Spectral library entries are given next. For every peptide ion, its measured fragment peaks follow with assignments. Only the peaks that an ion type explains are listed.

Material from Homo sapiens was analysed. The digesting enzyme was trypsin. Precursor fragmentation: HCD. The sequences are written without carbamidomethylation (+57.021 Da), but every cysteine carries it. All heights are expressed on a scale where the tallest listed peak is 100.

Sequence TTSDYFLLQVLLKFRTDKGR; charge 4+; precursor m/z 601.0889
[
(120.082, 11) <immonium F>
(136.076, 45) <immonium Y>
(175.108, 55) <a2>
(185.093, 12) <b2-H2O>
(203.103, 34) <b2>
(283.144, 11) <internal YF-CO>
(311.140, 11) <internal YF>
(360.236, 39) <y3>
(366.130, 27) <internal SDY>
(504.294, 16) <y8++>
(513.199, 10) <internal SDYF>
(560.836, 20) <y9++>
(563.018, 14) <y14+++>
(612.040, 19) <y15+++>
(617.377, 43) <y10++>
(666.397, 22) <y16+++>
(666.732, 34) <y16+++ iso1>
(666.911, 51) <y11++>
(704.737, 12) <y17+++>
(722.427, 12) <y12-NH3++>
(730.940, 90) <y12++>
(733.748, 52) <y18+++>
(787.481, 100) <y13++>
(844.023, 72) <y14++>
(917.559, 56) <y15++>
(999.088, 9) <y16++>
]
Match probability: 99%

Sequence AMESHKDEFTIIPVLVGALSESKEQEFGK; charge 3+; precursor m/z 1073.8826
[
(169.134, 21) <internal PV-CO>
(197.129, 42) <internal PV>
(204.134, 10) <y2>
(310.213, 51) <internal IPV>
(351.203, 21) <y3>
(537.340, 8) <internal PVLVGA>
(556.218, 11) <b5>
(579.750, 18) <b10-H2O++>
(588.757, 21) <b10++>
(636.290, 45) <b11-H2O++>
(645.298, 48) <b11++>
(684.316, 9) <b6>
(692.829, 10) <b12-H2O++>
(701.841, 31) <b12++>
(705.354, 9) <y13++>
(737.344, 18) <y6>
(750.360, 19) <b13++>
(799.905, 20) <b14++>
(909.486, 56) <y17++>
(952.476, 27) <y8>
(970.002, 8) <b18++>
(1068.206, 8) <precursor-NH3+++>
(1081.520, 19) <y9>
(1168.551, 50) <y10>
(1176.502, 10) <b10>
(1281.639, 25) <y11>
(1289.583, 31) <b11>
(1352.684, 11) <y12>
(1384.655, 17) <b12-H2O>
(1402.668, 100) <b12>
(1409.690, 69) <y13>
(1508.755, 30) <y14>
(1509.761, 32) <y14 iso1>
(1817.956, 40) <y17>
(1818.956, 53) <y17 iso1>
]
Match probability: 99%

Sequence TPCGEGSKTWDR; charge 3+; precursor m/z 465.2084
[
(102.055, 18) <immonium E>
(133.043, 17) <immonium C(cam)>
(171.113, 12) <a2>
(175.119, 41) <y1>
(199.107, 8) <b2>
(290.145, 18) <y2>
(425.213, 10) <y7++>
(431.527, 100) <y11+++>
(476.221, 17) <y3>
(518.242, 19) <y9++>
(577.270, 30) <y4>
(589.252, 10) <y10-H2O++>
(598.261, 49) <y10++>
(646.785, 31) <y11++>
]
Match probability: 99%